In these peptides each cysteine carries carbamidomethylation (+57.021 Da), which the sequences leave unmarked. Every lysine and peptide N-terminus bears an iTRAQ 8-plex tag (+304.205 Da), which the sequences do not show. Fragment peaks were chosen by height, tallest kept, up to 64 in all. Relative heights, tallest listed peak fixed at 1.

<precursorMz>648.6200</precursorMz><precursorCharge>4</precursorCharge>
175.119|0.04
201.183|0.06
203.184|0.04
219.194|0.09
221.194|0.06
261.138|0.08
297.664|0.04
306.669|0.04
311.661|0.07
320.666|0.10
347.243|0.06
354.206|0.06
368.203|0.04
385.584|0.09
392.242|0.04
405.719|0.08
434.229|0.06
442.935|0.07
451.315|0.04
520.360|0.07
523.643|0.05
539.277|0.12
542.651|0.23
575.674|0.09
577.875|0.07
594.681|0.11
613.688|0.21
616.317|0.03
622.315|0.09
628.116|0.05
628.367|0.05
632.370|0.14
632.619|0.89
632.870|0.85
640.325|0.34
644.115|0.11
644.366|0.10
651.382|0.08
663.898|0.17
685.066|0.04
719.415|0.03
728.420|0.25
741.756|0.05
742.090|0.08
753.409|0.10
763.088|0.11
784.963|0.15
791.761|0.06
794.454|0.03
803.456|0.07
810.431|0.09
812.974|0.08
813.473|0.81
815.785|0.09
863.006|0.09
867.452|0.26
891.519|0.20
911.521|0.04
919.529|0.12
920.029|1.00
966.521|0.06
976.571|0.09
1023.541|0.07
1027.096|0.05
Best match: SM[Oxidation]TLGGVGLEGDDKKR
Estimated confidence: 99%
Next best: n/a
Mods: oxidation on M2; Mass error: -0.3 ppm; Intensity explained: 81%; Bonds covered: 13 of 15; Measured neutral mass: 2590.451 Da; Stretches of unproven order: G11-D12
Peaks accounted for: 920.029: y12^2, 632.619: prec-CH4SO^4, 632.870: prec-CH4SO^4 M+1, 813.473: y9^2, 640.325: b3, 867.452: b6, 728.420: y7^2, 542.651: y9^3, 613.688: y12^3, 891.519: y11^2, 663.898: y6^2, 784.963: y8^2, 539.277: b2, 594.681: y11^3, 644.115: prec-H2O^4, 644.366: prec-NH3^4, 753.409: b4, 976.571: y13^2, 575.674: y10^3, 385.584: y4^3, 810.431: b5, 863.006: y10^2, 622.315: b3-H2O, 651.382: y13^3, 1023.541: b8, 577.875: y4^2, 803.456: b6-CH4SO, 442.935: y6^3, 520.360: y3^2, 347.243: y3^3, 966.521: b7, 523.643: y8^3, 1027.096: y14^2, 175.119: y1, 392.242: b1, 911.521: y12-NH3^2, 685.066: y14^3, 719.415: y7-H2O^2

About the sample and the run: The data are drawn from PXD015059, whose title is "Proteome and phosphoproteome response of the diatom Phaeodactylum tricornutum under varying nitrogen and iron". The biological source of the sample is Phaeodactylum tricornutum. Conditions of this sample: material: cells; fraction: fraction 3. The spectra were recorded on LTQ Orbitrap Velos.